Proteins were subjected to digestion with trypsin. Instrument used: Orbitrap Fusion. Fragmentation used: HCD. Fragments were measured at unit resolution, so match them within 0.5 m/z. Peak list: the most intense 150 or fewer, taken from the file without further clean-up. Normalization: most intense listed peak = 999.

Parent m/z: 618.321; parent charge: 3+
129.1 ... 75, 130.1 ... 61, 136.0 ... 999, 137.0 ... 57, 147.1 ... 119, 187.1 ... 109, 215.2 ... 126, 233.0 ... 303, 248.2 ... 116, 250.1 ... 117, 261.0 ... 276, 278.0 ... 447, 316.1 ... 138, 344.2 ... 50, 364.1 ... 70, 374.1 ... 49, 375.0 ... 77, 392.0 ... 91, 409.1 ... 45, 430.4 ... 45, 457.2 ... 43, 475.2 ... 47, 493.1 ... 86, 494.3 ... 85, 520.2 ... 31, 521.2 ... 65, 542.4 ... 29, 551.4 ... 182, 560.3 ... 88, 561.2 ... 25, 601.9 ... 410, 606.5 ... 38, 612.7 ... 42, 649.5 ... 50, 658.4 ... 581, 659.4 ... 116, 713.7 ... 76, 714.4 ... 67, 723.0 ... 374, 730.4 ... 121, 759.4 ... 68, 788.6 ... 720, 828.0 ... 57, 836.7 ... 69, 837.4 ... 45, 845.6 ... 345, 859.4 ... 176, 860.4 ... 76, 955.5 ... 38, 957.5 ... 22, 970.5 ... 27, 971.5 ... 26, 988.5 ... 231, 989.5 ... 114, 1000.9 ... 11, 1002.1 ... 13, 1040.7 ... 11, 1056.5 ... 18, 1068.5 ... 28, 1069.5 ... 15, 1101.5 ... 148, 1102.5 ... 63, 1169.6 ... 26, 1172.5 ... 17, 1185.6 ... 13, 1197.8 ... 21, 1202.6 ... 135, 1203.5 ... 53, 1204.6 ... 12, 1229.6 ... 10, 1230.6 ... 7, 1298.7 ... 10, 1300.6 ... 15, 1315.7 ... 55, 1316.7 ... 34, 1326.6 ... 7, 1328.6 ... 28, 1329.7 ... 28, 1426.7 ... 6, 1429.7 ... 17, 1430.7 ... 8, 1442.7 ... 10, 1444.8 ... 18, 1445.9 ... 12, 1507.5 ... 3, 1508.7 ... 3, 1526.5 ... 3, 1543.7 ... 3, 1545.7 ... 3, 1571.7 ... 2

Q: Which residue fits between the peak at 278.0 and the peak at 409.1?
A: They sit 131.1 apart, and that matches methionine (M) (residue mass 131.0).

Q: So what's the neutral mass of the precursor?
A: Evaluating 3 × (m/z − 1.00728) gives 1851.941 Da.

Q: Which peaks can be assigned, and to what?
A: 147.1 (y1 +K), 248.2 (y2 +T), 560.3 (y5 +RGV), 659.4 (y6 +V), 730.4 (y7 +A), 859.4 (y8 +E), 430.4 (y8++), 988.5 (y9 +E), 1101.5 (y10 +L), 551.4 (y10++), 1202.6 (y11 +T), 601.9 (y11++), 1315.7 (y12 +L), 658.4 (y12++), 1444.8 (y13 +E), 723.0 (y13++), 788.6 (y14++ +M), 845.6 (y15++ +N), 278.0 (b2 +YN), 409.1 (b3 +M), 129.1 (y1-H2O), 970.5 (y9-H2O), 649.5 (y12-H2O++), 261.0 (b2-NH3), 392.0 (b3-NH3), 521.2 (b4-NH3), 250.1 (a2), 136.0 (imm(Y)), 561.2 (y5 M+1), 860.4 (y8 M+1), 989.5 (y9 M+1), 1102.5 (y10 M+1), 1203.5 (y11 M+1), 1316.7 (y12 M+1), 1445.9 (y13 M+1)

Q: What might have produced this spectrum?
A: YNMELTLEEAVRGVTK (0.99)

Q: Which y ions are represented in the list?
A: y1, y2, y5, y6, y7, y8, y9, y10, y11, y12, y13, y14 and y15.